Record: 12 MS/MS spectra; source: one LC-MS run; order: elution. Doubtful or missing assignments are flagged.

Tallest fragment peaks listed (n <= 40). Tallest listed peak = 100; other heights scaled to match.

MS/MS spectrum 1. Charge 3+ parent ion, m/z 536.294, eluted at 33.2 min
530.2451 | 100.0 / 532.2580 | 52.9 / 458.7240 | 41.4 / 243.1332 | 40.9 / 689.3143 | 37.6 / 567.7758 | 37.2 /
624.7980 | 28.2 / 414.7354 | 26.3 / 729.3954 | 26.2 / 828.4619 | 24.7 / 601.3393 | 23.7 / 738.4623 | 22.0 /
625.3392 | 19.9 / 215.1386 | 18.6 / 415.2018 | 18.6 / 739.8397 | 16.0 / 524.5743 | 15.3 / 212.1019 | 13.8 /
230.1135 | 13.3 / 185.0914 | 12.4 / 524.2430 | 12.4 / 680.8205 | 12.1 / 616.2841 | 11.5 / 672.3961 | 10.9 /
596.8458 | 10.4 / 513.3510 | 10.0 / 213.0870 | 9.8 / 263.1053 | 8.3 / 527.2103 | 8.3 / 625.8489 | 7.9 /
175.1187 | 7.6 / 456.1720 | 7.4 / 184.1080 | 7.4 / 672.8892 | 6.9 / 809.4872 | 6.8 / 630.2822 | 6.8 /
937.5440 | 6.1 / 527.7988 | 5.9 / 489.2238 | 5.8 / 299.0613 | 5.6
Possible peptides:
- GATQGPSAGAAPQPIKR - high, 90%
Molecular formula: C68H115N23O22
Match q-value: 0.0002
Order taken from the database: G1-T3, Q4-G5, P6-A8, G9-A10, P12-Q13, P14-K16
Peak annotations:
175.1187,y1
212.1019,b3-H2O
230.1135,b3
415.2018,b5
513.3510,y4
596.8458,y12^2
738.4623,y6
809.4872,y7
937.5440,y9

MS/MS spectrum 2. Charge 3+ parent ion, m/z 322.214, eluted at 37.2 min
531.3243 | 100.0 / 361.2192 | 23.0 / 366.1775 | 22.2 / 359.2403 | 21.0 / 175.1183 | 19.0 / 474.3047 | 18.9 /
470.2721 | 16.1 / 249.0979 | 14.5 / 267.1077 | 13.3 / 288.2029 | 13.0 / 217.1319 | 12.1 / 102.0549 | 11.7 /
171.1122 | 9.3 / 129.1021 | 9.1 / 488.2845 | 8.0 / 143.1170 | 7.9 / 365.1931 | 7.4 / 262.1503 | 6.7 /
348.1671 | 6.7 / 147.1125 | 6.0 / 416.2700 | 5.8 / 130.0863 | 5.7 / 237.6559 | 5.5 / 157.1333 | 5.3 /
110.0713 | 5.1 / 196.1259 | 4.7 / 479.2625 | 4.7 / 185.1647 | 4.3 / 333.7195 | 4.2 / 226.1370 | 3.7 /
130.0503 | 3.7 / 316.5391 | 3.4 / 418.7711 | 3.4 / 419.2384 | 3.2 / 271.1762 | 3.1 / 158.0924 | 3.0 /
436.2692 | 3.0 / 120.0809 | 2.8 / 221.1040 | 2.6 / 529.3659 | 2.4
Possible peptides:
- KGLHLVGLK - high, 90%
Molecular formula: C45H81N13O10
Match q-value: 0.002
Order taken from the database: G2-L3, L5-L8
Peak annotations:
110.0713,Imm-H
129.1021,y1-H2O
130.0863,y1-NH3
147.1125,y1
316.5391,p-NH3^3
333.7195,y6^2
418.7711,y8^2
419.2384,b4-NH3
436.2692,b4
529.3659,y5
Likely co-fragmented peptide: EHVIEALR [z=3] - y1 175.1183, b2 267.1077, y2 288.2029, y3 359.2403, b3 366.1775, b4 479.2625, y4 488.2845

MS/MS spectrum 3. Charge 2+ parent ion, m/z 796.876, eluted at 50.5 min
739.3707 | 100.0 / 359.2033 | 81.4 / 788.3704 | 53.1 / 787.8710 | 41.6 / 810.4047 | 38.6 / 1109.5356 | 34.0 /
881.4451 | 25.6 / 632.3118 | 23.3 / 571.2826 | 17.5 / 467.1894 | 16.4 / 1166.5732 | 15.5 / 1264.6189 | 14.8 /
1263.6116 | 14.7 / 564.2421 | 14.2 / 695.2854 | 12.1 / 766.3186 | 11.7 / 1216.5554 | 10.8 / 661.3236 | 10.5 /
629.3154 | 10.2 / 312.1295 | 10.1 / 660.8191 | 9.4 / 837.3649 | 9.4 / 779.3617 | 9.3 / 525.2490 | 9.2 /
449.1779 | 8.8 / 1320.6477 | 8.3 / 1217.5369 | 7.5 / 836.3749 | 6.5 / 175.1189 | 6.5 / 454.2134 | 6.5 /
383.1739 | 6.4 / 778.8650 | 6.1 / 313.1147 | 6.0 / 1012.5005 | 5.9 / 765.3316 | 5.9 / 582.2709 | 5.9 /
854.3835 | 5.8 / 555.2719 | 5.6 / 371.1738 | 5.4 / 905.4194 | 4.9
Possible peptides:
- QGSGPGPMAAPAPDPSR - very high, 99%
Molecular formula: C66H105N21O23S
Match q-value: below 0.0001
Order taken from the database: Q1-S3, P11-A12, P13-D14, P15-S16
Peak annotations:
175.1189,y1
312.1295,b4-H2O
313.1147,b4-NH3
359.2033,y3
371.1738,internal PMAA
383.1739,internal PGPM
454.2134,internal PGPMA
467.1894,b6-NH3
525.2490,internal PGPMAA
555.2719,y11^2
564.2421,b7-NH3
571.2826,y5
632.3118,y13^2
660.8191,y14^2
661.3236,y14^2 iso1
695.2854,b8-NH3
739.3707,y7
765.3316,b9-H2O
766.3186,b9-NH3
787.8710,p-H2O^2
788.3704,p-NH3^2
810.4047,y8
836.3749,b10-H2O
837.3649,b10-NH3
854.3835,b10
881.4451,y9
1012.5005,y10
1109.5356,y11
1166.5732,y12
1216.5554,b14-H2O
1217.5369,b14-NH3
1263.6116,y13
1264.6189,y13 iso1
1320.6477,y14

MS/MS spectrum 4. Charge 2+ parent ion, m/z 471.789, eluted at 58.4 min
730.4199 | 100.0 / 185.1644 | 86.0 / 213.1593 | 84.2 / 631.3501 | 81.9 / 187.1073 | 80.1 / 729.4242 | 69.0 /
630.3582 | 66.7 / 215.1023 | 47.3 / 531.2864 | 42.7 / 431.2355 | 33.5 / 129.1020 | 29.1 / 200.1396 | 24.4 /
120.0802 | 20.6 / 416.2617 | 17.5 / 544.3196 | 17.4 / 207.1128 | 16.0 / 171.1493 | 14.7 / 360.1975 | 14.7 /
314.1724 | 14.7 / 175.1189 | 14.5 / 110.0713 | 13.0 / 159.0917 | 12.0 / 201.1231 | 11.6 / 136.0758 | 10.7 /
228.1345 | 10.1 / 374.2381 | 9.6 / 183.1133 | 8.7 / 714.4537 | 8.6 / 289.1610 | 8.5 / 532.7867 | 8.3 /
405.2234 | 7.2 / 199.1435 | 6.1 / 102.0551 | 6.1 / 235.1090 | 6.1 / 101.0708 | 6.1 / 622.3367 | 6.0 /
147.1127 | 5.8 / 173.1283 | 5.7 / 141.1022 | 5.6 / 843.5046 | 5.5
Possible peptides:
- VLVSLAAGGR - very high, 99%
Molecular formula: C41H75N13O12
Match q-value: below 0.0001
Order taken from the database: none
Peak annotations:
173.1283,internal SL-CO
175.1189,y1
183.1133,internal SL-H2O
185.1644,a2
187.1073,internal VS
201.1231,internal SL
213.1593,b2
289.1610,y3
360.1975,y4
431.2355,y5
544.3196,y6
631.3501,y7
730.4199,y8
843.5046,y9
Likely co-fragmented peptide: DVVVDIQR [z=2] - b2 215.1023, b3 314.1724, y3 416.2617, y4 531.2864, y5 630.3582, y6 729.4242

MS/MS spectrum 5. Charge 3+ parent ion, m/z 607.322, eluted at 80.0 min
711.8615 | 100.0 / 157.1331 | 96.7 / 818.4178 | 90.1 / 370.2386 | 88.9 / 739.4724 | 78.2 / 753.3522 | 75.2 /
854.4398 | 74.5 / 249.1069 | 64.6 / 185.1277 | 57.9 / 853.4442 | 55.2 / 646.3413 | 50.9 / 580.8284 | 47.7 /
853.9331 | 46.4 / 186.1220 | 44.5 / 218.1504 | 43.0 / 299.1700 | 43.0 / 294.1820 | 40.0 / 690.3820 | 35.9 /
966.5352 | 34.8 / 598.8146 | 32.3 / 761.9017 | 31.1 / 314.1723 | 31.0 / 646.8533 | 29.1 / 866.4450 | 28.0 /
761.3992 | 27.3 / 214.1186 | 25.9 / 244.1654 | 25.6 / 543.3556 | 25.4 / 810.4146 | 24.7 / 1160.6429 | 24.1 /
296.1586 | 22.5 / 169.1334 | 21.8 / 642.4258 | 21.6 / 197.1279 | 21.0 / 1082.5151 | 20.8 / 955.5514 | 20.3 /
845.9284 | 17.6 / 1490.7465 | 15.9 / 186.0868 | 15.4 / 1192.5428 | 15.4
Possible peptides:
- LANVMMGPYRQDLLAK - high, 90%
Molecular formula: C80H134N22O22S2
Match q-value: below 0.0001
Order taken from the database: G7-L14, A15-K16
Peak annotations:
157.1331,a2
185.1277,b2
218.1504,y2
299.1700,b3
580.8284,y10^2
646.3413,y11^2
711.8615,y12^2
761.3992,y13^2
761.9017,y13^2 iso1
818.4178,y14^2
853.9331,y15^2
854.4398,y15^2 iso1
1160.6429,y10

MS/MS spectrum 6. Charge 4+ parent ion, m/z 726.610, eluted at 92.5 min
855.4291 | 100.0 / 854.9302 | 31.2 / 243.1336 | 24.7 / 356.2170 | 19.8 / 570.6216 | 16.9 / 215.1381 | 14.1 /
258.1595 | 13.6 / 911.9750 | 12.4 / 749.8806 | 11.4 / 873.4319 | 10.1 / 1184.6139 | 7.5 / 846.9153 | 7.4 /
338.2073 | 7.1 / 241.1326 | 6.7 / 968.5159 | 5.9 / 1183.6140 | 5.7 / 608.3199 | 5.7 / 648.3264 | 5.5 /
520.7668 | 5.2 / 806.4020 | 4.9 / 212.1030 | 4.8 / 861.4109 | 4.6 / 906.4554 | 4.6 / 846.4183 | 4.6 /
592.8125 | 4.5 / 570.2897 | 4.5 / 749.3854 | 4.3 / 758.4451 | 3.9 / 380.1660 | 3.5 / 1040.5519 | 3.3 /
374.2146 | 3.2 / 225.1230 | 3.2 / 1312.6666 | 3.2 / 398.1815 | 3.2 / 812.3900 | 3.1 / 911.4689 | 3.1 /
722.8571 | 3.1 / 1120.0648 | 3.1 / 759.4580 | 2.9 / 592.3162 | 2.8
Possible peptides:
- WVGGQHPC[+57.0215]FIIAEIGQNHQGDLDIAK - low, 60%
Peak annotations:
258.1595,a2
648.3264,b11^2
873.4319,y24^3
906.4554,y25^3
1120.0648,y20^2

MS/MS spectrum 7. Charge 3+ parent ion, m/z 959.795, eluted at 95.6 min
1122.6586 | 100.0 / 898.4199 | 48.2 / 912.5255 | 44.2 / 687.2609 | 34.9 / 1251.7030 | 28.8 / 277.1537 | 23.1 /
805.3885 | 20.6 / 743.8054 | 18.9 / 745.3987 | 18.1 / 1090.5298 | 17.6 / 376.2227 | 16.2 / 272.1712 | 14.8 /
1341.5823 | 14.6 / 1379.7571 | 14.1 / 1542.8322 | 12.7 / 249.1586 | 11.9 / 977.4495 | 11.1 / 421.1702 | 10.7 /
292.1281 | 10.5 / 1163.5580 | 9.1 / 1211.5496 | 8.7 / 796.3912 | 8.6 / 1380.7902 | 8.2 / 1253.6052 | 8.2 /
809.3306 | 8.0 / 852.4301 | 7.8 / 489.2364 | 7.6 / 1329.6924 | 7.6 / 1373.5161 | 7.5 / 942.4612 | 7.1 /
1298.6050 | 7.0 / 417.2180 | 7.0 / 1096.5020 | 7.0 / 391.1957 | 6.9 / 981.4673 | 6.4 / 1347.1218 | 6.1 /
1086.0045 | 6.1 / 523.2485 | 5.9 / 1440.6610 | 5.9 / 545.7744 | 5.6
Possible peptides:
- ALPPAQEPDEILYVNMDEGGSHLEPR - high, 90%
Molecular formula: C125H193N33O43S
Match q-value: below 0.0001
Order taken from the database: A1-L2, P4-E7, P8-Y13, N15-M16, G19-E24, P25-R26
Peak annotations:
272.1712,y2
852.4301,y8
898.4199,y24^3
981.4673,y9
1086.0045,y19^2
1096.5020,y10
1298.6050,y23^2
1341.5823,y12
1347.1218,y24^2
1440.6610,y13

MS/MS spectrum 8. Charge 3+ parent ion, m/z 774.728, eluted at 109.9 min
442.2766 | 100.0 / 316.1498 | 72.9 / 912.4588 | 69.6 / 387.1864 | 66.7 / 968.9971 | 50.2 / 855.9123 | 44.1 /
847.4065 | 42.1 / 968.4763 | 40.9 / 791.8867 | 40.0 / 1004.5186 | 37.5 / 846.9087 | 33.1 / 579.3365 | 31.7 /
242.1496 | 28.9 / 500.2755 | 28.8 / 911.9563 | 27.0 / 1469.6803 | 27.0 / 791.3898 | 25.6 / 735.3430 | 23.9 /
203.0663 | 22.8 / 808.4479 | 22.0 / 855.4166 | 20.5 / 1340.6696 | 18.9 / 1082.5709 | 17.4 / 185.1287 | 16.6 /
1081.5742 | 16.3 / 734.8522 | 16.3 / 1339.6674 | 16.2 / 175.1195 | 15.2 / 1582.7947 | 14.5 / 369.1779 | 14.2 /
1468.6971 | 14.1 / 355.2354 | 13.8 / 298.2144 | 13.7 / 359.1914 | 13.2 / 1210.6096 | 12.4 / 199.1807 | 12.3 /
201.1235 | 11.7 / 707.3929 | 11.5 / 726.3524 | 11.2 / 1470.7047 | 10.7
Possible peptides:
- SDLALLQLEEELC[+57.0215]TQHPGLR - very high, 99%
Molecular formula: C99H164N28O34S
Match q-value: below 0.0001
Order taken from the database: S1-D2, P17-L19
Peak annotations:
175.1195,y1
185.1287,internal LA
203.0663,b2
242.1496,internal LQ
298.2144,internal LAL
316.1498,b3
355.2354,internal LLQ
359.1914,a4
369.1779,b4-H2O
387.1864,b4
442.2766,y4
500.2755,b5
579.3365,y5
707.3929,y6
734.8522,y12^2
791.3898,y13^2
791.8867,y13^2 iso1
808.4479,y7
846.9087,y14-NH3^2
847.4065,y14-NH3^2 iso1
855.4166,y14^2
911.9563,y15^2
968.4763,y8
1081.5742,y9
1082.5709,y9 iso1
1210.6096,y10
1339.6674,y11
1340.6696,y11 iso1
1468.6971,y12

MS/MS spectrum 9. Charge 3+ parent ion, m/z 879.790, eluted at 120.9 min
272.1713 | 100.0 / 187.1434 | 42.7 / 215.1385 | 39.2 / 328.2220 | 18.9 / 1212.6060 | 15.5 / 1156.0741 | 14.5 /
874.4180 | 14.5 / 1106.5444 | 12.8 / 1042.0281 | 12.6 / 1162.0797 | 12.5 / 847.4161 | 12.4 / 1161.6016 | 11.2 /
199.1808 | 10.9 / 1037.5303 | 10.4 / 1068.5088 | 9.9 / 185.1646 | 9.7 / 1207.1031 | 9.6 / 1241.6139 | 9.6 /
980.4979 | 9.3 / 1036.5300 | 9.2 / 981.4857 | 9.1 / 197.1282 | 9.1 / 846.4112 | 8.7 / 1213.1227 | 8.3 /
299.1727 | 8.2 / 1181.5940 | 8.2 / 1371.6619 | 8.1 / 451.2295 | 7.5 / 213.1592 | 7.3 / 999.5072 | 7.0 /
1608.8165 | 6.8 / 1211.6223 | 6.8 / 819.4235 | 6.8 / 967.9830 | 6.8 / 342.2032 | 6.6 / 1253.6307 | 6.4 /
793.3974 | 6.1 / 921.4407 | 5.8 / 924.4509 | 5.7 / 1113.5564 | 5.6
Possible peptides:
- TIIVEFAQQGLNAALFYENKDPR - high, 90%
Molecular formula: C120H185N31O36
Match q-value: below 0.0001
Order taken from the database: T1-I2, V4-F6, A7-A14, Y17-D21, P22-R23
Peak annotations:
185.1646,internal IV-CO
187.1434,a2
197.1282,b2-H2O
213.1592,internal IV
215.1385,b2
272.1713,y2
299.1727,internal QGL
328.2220,b3
342.2032,internal IVE
921.4407,y7
967.9830,y17^2
1068.5088,y8
1181.5940,y9

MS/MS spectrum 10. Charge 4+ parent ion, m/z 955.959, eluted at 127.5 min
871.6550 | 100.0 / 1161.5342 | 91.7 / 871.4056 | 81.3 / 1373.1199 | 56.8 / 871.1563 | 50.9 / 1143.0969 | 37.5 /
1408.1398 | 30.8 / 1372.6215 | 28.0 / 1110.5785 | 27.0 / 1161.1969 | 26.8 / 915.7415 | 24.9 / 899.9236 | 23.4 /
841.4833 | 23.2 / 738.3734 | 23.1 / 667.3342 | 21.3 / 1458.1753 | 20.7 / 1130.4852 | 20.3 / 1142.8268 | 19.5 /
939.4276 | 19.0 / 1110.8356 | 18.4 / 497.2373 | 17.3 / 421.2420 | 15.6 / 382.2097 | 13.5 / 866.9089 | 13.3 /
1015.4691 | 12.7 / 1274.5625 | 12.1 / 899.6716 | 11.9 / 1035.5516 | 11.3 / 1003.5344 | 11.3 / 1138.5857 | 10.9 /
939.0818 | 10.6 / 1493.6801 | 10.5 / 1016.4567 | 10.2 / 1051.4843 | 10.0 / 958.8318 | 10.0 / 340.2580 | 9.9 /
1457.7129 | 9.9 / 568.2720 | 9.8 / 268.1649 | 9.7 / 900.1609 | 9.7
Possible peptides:
- ILIPGINDAVAPVTEEEC[+57.0215]KLYDHIDFNMEEFAK - low, 60%
Peak annotations:
340.2580,b3
871.1563,y30^4
871.4056,y30^4 iso1
871.6550,y30^4 iso2
939.0818,y23^3
1015.4691,y8
1130.4852,y9
1161.1969,y30^3
1161.5342,y30^3 iso1
1274.5625,y20^2
1372.6215,y22^2
1373.1199,y22^2 iso1
1408.1398,y23^2

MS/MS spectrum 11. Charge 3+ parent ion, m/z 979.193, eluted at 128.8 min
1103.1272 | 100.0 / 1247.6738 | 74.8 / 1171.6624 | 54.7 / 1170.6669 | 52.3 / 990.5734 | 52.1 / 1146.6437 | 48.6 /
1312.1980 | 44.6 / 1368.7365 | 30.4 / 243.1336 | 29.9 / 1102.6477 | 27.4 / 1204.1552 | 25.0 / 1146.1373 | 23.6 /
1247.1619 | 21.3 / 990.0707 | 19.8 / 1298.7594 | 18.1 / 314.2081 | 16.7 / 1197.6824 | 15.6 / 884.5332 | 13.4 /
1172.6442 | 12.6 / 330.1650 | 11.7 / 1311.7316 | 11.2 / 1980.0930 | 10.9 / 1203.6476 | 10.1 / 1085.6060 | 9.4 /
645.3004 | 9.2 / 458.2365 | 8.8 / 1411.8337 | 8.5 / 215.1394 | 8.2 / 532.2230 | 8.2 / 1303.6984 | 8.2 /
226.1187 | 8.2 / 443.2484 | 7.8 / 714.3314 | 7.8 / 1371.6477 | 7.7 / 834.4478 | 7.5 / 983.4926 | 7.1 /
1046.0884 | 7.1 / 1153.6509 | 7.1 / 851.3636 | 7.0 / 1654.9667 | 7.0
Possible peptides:
- TVLESDSPQPDIEILKPVNMLLSIQR - high, 90%
Molecular formula: C129H219N33O42S
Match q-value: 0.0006
Order taken from the database: T1-L3, P8-Q9, P10-I14, P17-R26
Peak annotations:
314.2081,b3
330.1650,internal LES
443.2484,b4
645.3004,b6
714.3314,b7-H2O
990.0707,y17^2
1102.6477,y19^2
1146.1373,y20^2
1146.6437,y20^2 iso1
1153.6509,y10-NH3
1170.6669,y10
1171.6624,y10 iso1
1203.6476,y21^2
1204.1552,y21^2 iso1
1247.1619,y22^2
1298.7594,y11
1411.8337,y12

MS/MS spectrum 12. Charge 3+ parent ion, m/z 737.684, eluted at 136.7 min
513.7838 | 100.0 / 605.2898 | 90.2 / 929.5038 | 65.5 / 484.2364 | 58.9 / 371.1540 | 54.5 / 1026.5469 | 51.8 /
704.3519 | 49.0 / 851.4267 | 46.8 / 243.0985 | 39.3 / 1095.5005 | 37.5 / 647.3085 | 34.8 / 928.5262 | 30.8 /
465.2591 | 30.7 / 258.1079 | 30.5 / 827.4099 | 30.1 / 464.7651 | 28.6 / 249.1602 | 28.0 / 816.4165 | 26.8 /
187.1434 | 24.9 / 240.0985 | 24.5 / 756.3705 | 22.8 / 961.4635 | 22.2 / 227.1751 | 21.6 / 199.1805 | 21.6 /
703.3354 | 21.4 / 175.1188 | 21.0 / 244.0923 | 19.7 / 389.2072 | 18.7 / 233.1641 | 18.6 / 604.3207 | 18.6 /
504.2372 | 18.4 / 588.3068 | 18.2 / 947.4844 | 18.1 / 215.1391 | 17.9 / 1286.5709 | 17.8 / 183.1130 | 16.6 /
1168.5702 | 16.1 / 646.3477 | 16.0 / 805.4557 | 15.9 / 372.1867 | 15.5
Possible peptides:
- [+42.0106]-AEQLYLENIDEFVTDQNK - very high, 99%
Molecular formula: C97H147N23O36
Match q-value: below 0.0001
Order taken from the database: A1-E2, L6-I9, D10-E11, Q16-K18
Peak annotations:
243.0985,b2
371.1540,b3
372.1867,y3-NH3
389.2072,y3
484.2364,b4
504.2372,y4
605.2898,y5
647.3085,b5
704.3519,y6
851.4267,y7
1095.5005,y9

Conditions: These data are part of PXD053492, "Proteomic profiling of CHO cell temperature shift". The origin of the sample is Cricetulus griseus. The digestion used trypsin. The peptide ions were fragmented by HCD; the mass spectrometer was Orbitrap Eclipse.